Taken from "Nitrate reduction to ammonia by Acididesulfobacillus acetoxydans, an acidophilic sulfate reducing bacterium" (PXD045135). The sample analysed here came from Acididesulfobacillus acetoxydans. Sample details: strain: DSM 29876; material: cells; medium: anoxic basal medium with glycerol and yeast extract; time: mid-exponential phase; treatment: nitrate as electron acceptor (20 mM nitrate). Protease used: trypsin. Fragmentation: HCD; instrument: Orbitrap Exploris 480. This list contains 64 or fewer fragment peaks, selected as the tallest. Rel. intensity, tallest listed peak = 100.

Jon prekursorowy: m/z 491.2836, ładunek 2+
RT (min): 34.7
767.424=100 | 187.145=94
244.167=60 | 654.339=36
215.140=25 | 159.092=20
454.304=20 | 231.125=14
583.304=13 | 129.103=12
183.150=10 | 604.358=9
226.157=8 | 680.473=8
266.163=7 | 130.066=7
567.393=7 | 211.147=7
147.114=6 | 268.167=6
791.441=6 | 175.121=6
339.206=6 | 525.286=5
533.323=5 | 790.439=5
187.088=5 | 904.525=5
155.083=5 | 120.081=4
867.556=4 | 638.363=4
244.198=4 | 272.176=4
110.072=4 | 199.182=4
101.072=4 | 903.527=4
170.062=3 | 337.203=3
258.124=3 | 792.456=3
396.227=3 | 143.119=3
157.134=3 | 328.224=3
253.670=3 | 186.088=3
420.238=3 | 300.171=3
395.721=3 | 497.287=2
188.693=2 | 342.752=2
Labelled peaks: 175.12 [y1+]; 583.30 [y4+]; 654.34 [y5+]; 767.42 [y6+]; 215.14 [b2+]; 328.22 [b3+]; 187.15 [a2+]; 186.09 [int(AN)]; 120.08 [imm F]
Plausible peptides:
#1 TILANFFR: highly likely
PTMs: none
Intensity explained: 47%
Cleavages seen: 4 of 7
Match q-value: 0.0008
Source protein: Glutamine amidotransferase class-I (DEACI_1369, A0A8S0WXM1)
Residues: 193-200
Stretches of unproven order: T1-I2, N5-F7
Likely interfering peptide: KHPGIAWLLPIPK/3 at m/z 490.64, with 147.11 [y1+]; 244.17 [y2+]; 266.16 [b2+]; 420.24 [b4+]; 454.30 [y4+]; 533.32 [b5+]; 567.39 [y5+]; 604.36 [b6+]; 680.47 [y6+]; 790.44 [b7+]; 903.53 [b8+]